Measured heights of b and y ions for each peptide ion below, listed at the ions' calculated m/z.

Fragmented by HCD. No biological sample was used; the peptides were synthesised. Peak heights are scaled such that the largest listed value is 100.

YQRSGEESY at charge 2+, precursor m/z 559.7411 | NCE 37
mz:182.081, RelativeIntensity:100.0, id:y1
mz:268.135, RelativeIntensity:4.0, id:b4^2+
mz:269.113, RelativeIntensity:46.0, id:y2
mz:292.129, RelativeIntensity:7.0, id:b2
mz:361.167, RelativeIntensity:4.0, id:b6^2+
mz:425.688, RelativeIntensity:2.0, id:b7^2+
mz:448.230, RelativeIntensity:15.0, id:b3
mz:535.262, RelativeIntensity:4.0, id:b4
mz:592.284, RelativeIntensity:9.0, id:b5
mz:721.326, RelativeIntensity:72.0, id:b6
mz:827.353, RelativeIntensity:25.0, id:y7
mz:850.369, RelativeIntensity:76.0, id:b7
mz:937.401, RelativeIntensity:31.0, id:b8
mz:955.412, RelativeIntensity:13.0, id:y8

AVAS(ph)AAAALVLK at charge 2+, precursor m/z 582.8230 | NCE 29
mz:147.113, RelativeIntensity:23.0, id:y1
mz:171.113, RelativeIntensity:100.0, id:b2
mz:242.150, RelativeIntensity:21.0, id:b3
mz:260.197, RelativeIntensity:27.0, id:y2
mz:343.234, RelativeIntensity:4.0, id:y7^2+
mz:359.265, RelativeIntensity:18.0, id:y3
mz:472.349, RelativeIntensity:14.0, id:y4
mz:480.185, RelativeIntensity:4.0, id:b5
mz:497.770, RelativeIntensity:7.0, id:y10^2+
mz:543.386, RelativeIntensity:27.0, id:y5
mz:547.305, RelativeIntensity:10.0, id:y11^2+
mz:614.424, RelativeIntensity:75.0, id:y6
mz:685.461, RelativeIntensity:87.0, id:y7
mz:756.498, RelativeIntensity:34.0, id:y8
mz:806.381, RelativeIntensity:4.0, id:b9
mz:923.496, RelativeIntensity:47.0, id:y9
mz:994.533, RelativeIntensity:32.0, id:y10

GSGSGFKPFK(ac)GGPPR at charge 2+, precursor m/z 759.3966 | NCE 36
mz:145.061, RelativeIntensity:2.0, id:b2
mz:175.119, RelativeIntensity:3.0, id:y1
mz:202.082, RelativeIntensity:1.0, id:b3
mz:346.136, RelativeIntensity:2.0, id:b5
mz:369.224, RelativeIntensity:3.0, id:y3
mz:426.246, RelativeIntensity:1.0, id:y4
mz:449.251, RelativeIntensity:5.0, id:y8^2+
mz:483.267, RelativeIntensity:7.0, id:y5
mz:513.298, RelativeIntensity:5.0, id:y9^2+
mz:653.373, RelativeIntensity:4.0, id:y6
mz:800.441, RelativeIntensity:6.0, id:y7
mz:897.494, RelativeIntensity:100.0, id:y8
mz:1025.589, RelativeIntensity:12.0, id:y9
mz:1172.657, RelativeIntensity:5.0, id:y10
mz:1229.679, RelativeIntensity:5.0, id:y11

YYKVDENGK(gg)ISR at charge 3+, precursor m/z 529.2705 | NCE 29
mz:175.119, RelativeIntensity:15.0, id:y1
mz:188.121, RelativeIntensity:1.0, id:y3^2+
mz:262.151, RelativeIntensity:48.0, id:y2
mz:309.190, RelativeIntensity:15.0, id:y4^2+
mz:327.134, RelativeIntensity:13.0, id:b2
mz:335.166, RelativeIntensity:1.0, id:b5^2+
mz:337.701, RelativeIntensity:17.0, id:y5^2+
mz:375.235, RelativeIntensity:89.0, id:y3
mz:394.722, RelativeIntensity:5.0, id:y6^2+
mz:399.687, RelativeIntensity:1.0, id:b6^2+
mz:455.229, RelativeIntensity:5.0, id:b3
mz:456.709, RelativeIntensity:2.0, id:b7^2+
mz:459.244, RelativeIntensity:4.0, id:y7^2+
mz:516.757, RelativeIntensity:5.0, id:y8^2+
mz:554.297, RelativeIntensity:11.0, id:b4
mz:566.291, RelativeIntensity:10.0, id:y9^2+
mz:606.288, RelativeIntensity:6.0, id:b9^2+
mz:617.373, RelativeIntensity:17.0, id:y4
mz:630.339, RelativeIntensity:100.0, id:y10^2+
mz:662.830, RelativeIntensity:5.0, id:b10^2+
mz:669.324, RelativeIntensity:10.0, id:b5
mz:674.394, RelativeIntensity:34.0, id:y5
mz:711.870, RelativeIntensity:47.0, id:y11^2+
mz:788.437, RelativeIntensity:10.0, id:y6
mz:798.367, RelativeIntensity:9.0, id:b6
mz:912.410, RelativeIntensity:4.0, id:b7
mz:917.480, RelativeIntensity:5.0, id:y7
mz:969.431, RelativeIntensity:5.0, id:b8
mz:1032.507, RelativeIntensity:14.0, id:y8
mz:1131.575, RelativeIntensity:9.0, id:y9

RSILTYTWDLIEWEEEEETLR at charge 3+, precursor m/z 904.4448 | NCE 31
mz:175.119, RelativeIntensity:20.0, id:y1
mz:244.140, RelativeIntensity:2.0, id:b2
mz:288.203, RelativeIntensity:11.0, id:y2
mz:357.224, RelativeIntensity:3.0, id:b3
mz:389.251, RelativeIntensity:19.0, id:y3
mz:418.237, RelativeIntensity:4.0, id:b7^2+
mz:470.309, RelativeIntensity:12.0, id:b4
mz:518.293, RelativeIntensity:22.0, id:y4
mz:568.790, RelativeIntensity:8.0, id:b9^2+
mz:571.356, RelativeIntensity:17.0, id:b5
mz:625.332, RelativeIntensity:8.0, id:b10^2+
mz:647.336, RelativeIntensity:25.0, id:y5
mz:681.874, RelativeIntensity:2.0, id:b11^2+
mz:734.420, RelativeIntensity:22.0, id:b6
mz:776.378, RelativeIntensity:28.0, id:y6
mz:835.467, RelativeIntensity:30.0, id:b7
mz:839.435, RelativeIntensity:5.0, id:b13^2+
mz:905.421, RelativeIntensity:52.0, id:y7
mz:1021.547, RelativeIntensity:7.0, id:b8
mz:1034.464, RelativeIntensity:52.0, id:y8
mz:1136.573, RelativeIntensity:100.0, id:b9
mz:1220.543, RelativeIntensity:57.0, id:y9
mz:1249.658, RelativeIntensity:50.0, id:b10
mz:1349.586, RelativeIntensity:50.0, id:y10
mz:1362.742, RelativeIntensity:20.0, id:b11
mz:1462.670, RelativeIntensity:11.0, id:y11
mz:1491.784, RelativeIntensity:30.0, id:b12
mz:1575.754, RelativeIntensity:2.0, id:y12
mz:1677.864, RelativeIntensity:2.0, id:b13
mz:1690.781, RelativeIntensity:2.0, id:y13

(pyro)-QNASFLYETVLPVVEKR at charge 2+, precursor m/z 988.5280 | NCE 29
mz:175.119, RelativeIntensity:25.0, id:y1
mz:297.119, RelativeIntensity:16.0, id:b3
mz:303.214, RelativeIntensity:14.0, id:y2
mz:384.151, RelativeIntensity:20.0, id:b4
mz:531.220, RelativeIntensity:62.0, id:b5
mz:644.304, RelativeIntensity:54.0, id:b6
mz:723.422, RelativeIntensity:11.0, id:y12^2+
mz:727.446, RelativeIntensity:100.0, id:y6
mz:807.367, RelativeIntensity:27.0, id:b7
mz:840.530, RelativeIntensity:48.0, id:y7
mz:939.599, RelativeIntensity:30.0, id:y8
mz:1037.457, RelativeIntensity:10.0, id:b9
mz:1040.646, RelativeIntensity:49.0, id:y9
mz:1169.689, RelativeIntensity:59.0, id:y10
mz:1332.752, RelativeIntensity:79.0, id:y11
mz:1445.836, RelativeIntensity:21.0, id:y12

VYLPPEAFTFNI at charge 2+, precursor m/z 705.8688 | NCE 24
mz:132.102, RelativeIntensity:11.0, id:y1
mz:246.145, RelativeIntensity:30.0, id:y2
mz:263.139, RelativeIntensity:92.0, id:b2
mz:376.223, RelativeIntensity:36.0, id:b3
mz:393.213, RelativeIntensity:8.0, id:y3
mz:473.276, RelativeIntensity:5.0, id:b4
mz:494.261, RelativeIntensity:12.0, id:y4
mz:641.329, RelativeIntensity:10.0, id:y5
mz:699.371, RelativeIntensity:4.0, id:b6
mz:712.366, RelativeIntensity:4.0, id:y6
mz:770.408, RelativeIntensity:14.0, id:b7
mz:917.477, RelativeIntensity:20.0, id:b8
mz:938.462, RelativeIntensity:13.0, id:y8
mz:1018.524, RelativeIntensity:28.0, id:b9
mz:1035.515, RelativeIntensity:100.0, id:y9
mz:1148.599, RelativeIntensity:13.0, id:y10
mz:1165.593, RelativeIntensity:19.0, id:b10
mz:1279.636, RelativeIntensity:10.0, id:b11

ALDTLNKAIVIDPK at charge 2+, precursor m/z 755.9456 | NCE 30
mz:147.113, RelativeIntensity:6.0, id:y1
mz:185.128, RelativeIntensity:8.0, id:b2
mz:244.166, RelativeIntensity:100.0, id:y2
mz:300.155, RelativeIntensity:7.0, id:b3
mz:359.193, RelativeIntensity:13.0, id:y3
mz:401.203, RelativeIntensity:14.0, id:b4
mz:472.277, RelativeIntensity:10.0, id:y4
mz:499.306, RelativeIntensity:2.0, id:y9^2+
mz:514.287, RelativeIntensity:6.0, id:b5
mz:555.848, RelativeIntensity:3.0, id:y10^2+
mz:571.345, RelativeIntensity:17.0, id:y5
mz:606.372, RelativeIntensity:6.0, id:y11^2+
mz:663.885, RelativeIntensity:6.0, id:y12^2+
mz:684.429, RelativeIntensity:12.0, id:y6
mz:755.466, RelativeIntensity:28.0, id:y7
mz:827.462, RelativeIntensity:7.0, id:b8
mz:940.546, RelativeIntensity:10.0, id:b9
mz:997.604, RelativeIntensity:22.0, id:y9
mz:1039.615, RelativeIntensity:6.0, id:b10
mz:1110.688, RelativeIntensity:6.0, id:y10
mz:1152.699, RelativeIntensity:4.0, id:b11
mz:1211.736, RelativeIntensity:4.0, id:y11
mz:1267.726, RelativeIntensity:5.0, id:b12
mz:1326.763, RelativeIntensity:4.0, id:y12

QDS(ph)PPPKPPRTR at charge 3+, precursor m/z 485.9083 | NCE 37
mz:175.119, RelativeIntensity:10.0, id:y1
mz:244.093, RelativeIntensity:6.0, id:b2
mz:313.690, RelativeIntensity:40.0, id:y5^2+
mz:377.738, RelativeIntensity:8.0, id:y6^2+
mz:411.091, RelativeIntensity:4.0, id:b3
mz:426.264, RelativeIntensity:54.0, id:y7^2+
mz:432.268, RelativeIntensity:4.0, id:y3
mz:474.791, RelativeIntensity:100.0, id:y8^2+
mz:523.317, RelativeIntensity:16.0, id:y9^2+
mz:529.320, RelativeIntensity:7.0, id:y4
mz:626.373, RelativeIntensity:34.0, id:y5
mz:754.468, RelativeIntensity:4.0, id:y6
mz:851.521, RelativeIntensity:14.0, id:y7
mz:948.574, RelativeIntensity:5.0, id:y8